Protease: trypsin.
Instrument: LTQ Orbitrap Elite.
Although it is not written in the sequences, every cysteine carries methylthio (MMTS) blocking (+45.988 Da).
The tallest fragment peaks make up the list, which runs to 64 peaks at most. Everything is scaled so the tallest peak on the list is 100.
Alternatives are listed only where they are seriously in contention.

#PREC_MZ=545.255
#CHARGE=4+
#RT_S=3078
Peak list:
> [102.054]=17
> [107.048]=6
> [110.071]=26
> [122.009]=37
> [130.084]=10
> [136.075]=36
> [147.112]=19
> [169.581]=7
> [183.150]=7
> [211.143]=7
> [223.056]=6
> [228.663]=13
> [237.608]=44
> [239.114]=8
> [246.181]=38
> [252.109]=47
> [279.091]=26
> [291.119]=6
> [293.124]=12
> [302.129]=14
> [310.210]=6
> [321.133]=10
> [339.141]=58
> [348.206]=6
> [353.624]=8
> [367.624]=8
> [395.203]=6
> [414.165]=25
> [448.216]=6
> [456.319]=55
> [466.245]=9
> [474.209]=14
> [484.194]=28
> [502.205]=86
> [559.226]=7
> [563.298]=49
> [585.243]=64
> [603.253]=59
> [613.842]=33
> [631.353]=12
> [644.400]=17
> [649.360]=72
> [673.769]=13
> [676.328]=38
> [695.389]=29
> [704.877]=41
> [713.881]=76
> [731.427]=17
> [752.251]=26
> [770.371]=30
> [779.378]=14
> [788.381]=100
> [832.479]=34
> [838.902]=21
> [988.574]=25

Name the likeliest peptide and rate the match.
{"HNSYTCEATHK[Formyl]TSTSPIVK": "90%"}

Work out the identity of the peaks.
imm(E) at 102.05, imm(H) at 110.07, y1-NH3 at 130.08, imm(Y) at 136.08, y1 at 147.11, int(PI-CO) at 183.15, int(PI) at 211.14, y4²⁺ at 228.66, int(TH) at 239.11, y2 at 246.18, b2 at 252.11, b5-H2O²⁺ at 293.12, b5²⁺ at 302.13, int(PIV) at 310.21, b3-H2O at 321.13, b3 at 339.14, b6-H2O²⁺ at 367.62, int(THK[Formyl]) at 395.20, y4 at 456.32, int(ATHK[Formyl]) at 466.25, a4 at 474.21, b4-H2O at 484.19, b4 at 502.21, b5-H2O at 585.24, b5 at 603.25, y11²⁺ at 613.84, y6 at 644.40, y12²⁺ at 649.36, b11²⁺ at 673.77, y13-H2O²⁺ at 704.88, y13²⁺ at 713.88, y7 at 731.43, b6 at 752.25, y14-H2O²⁺ at 779.38, y14²⁺ at 788.38, y8 at 832.48, y15²⁺ at 838.90, y9 at 988.57

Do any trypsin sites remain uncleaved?
The peptide contains none.

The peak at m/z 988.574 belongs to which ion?
Peak m/z 988.574 -> y9: the last 9 residues (KTSTSPIVK), charge 1+.

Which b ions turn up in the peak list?
b2, b3, b4, b5, b6 and b11.

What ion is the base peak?
Peak m/z 788.381 -> y14²⁺: the last 14 residues (CEATHKTSTSPIVK), charge 2+.